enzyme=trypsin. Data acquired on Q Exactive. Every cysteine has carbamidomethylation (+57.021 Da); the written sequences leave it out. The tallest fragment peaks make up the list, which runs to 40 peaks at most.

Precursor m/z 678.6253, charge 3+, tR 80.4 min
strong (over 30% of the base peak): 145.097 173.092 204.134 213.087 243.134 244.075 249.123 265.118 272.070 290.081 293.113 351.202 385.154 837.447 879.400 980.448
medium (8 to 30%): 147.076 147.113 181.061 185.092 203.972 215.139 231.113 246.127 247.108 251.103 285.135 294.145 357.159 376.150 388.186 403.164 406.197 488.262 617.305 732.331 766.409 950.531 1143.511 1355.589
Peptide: ECLEFPDYTFDEHFGK, 99%
Modifications: only the fixed ones
Formula: C93H124N20O30S
Calculated mass: 2032.8513 Da
Precursor error: +1.4 ppm
Matched intensity: 38%
Cleavages seen: 12 of 15
Measured neutral mass: 2032.854 Da
Residues the ladder does not order: E1-C2, E4-F5, P6-D7
Peaks accounted for: 147.113 y1 | 204.134 y2 | 351.202 y3 | 488.262 y4 | 617.305 y5 | 732.331 y6 | 879.400 y7 | 980.448 y8 | 1143.511 y9 | 1355.589 y11 | 290.081 b2 | 403.164 b3 | 272.070 b2-18 | 385.154 b3-18 | 376.150 internal-PDY